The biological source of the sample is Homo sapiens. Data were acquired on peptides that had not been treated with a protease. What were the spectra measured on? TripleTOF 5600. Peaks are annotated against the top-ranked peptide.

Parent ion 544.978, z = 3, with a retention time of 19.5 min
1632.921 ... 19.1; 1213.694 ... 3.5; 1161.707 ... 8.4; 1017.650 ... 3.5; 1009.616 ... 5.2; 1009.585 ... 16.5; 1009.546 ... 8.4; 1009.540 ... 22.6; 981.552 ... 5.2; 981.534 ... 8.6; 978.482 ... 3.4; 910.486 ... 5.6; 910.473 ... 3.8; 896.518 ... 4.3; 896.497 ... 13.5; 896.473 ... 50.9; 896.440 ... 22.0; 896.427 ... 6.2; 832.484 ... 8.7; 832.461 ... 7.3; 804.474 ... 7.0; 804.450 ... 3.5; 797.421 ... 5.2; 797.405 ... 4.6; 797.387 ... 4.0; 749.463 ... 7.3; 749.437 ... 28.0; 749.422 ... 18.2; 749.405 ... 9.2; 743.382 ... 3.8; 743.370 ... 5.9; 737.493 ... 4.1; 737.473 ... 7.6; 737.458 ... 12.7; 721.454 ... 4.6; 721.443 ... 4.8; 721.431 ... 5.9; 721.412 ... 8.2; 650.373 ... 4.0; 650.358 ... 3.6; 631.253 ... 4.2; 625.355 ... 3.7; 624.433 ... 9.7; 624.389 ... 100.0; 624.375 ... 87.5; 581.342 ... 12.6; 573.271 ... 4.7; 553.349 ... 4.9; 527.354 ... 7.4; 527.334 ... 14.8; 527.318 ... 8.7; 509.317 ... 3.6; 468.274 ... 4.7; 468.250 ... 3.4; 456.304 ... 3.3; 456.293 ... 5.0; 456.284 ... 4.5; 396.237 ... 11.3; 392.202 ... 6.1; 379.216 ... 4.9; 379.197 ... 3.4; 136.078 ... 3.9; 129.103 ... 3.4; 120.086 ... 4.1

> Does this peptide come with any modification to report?
Yes, it carries oxidation on M8.

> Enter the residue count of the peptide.
It has 15 residues.

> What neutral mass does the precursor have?
It is 1631.912 Da, since (m/z − 1.00728) × 3 gives that value.

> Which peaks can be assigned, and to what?
y4 456.29, y5 +A 527.33, y6 +P 624.39, y7 +L 737.47, b5 581.34, b7 +PA 749.44, b8 +M[Oxidation] 896.47, b9 +L 1009.55, a5 553.35, a7 721.44, PAAR internal 396.24

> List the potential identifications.
VPRDIPAM[Oxidation]LPAARLP
Confidence: very strong, 99%